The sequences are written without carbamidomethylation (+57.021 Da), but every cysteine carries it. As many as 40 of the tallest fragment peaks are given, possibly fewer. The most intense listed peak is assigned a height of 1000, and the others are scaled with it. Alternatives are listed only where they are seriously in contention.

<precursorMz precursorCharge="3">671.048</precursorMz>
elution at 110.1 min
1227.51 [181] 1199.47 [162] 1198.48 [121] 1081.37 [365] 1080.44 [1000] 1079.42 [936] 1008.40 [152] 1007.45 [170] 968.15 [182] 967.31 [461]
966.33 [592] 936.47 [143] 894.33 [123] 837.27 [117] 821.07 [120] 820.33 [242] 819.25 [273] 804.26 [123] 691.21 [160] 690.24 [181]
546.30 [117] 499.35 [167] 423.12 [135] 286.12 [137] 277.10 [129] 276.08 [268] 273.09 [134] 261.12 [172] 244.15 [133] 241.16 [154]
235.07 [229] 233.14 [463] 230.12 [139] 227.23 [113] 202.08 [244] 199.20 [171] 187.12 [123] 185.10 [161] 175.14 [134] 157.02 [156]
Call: SNAVDLIVSDKIGLPGTRR
Match confidence: very likely
Alternatives: nothing close
Molecular formula: C86H151N27O28
Explained intensity: 12%
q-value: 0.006
From protein: L-aspartate oxidase (nadB, P10902)
Order not shown by the fragments: S1-N2, V4-V8, S9-D10, K11-R18
Peaks accounted for:
* 157.02 = y1-H2O
* 175.14 = y1
* 185.10 = b2-NH3
* 202.08 = b2
* 273.09 = b3
* 499.35 = y9^2
* 1199.47 = y11

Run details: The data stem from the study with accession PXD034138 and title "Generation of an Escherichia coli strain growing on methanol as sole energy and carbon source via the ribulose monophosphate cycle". Sample from Escherichia coli. Sample details: material: cells. Proteolysis was carried out with trypsin. Spectra from Orbitrap Fusion Lumos. Low-resolution MS/MS; allow 0.5 m/z on fragment masses.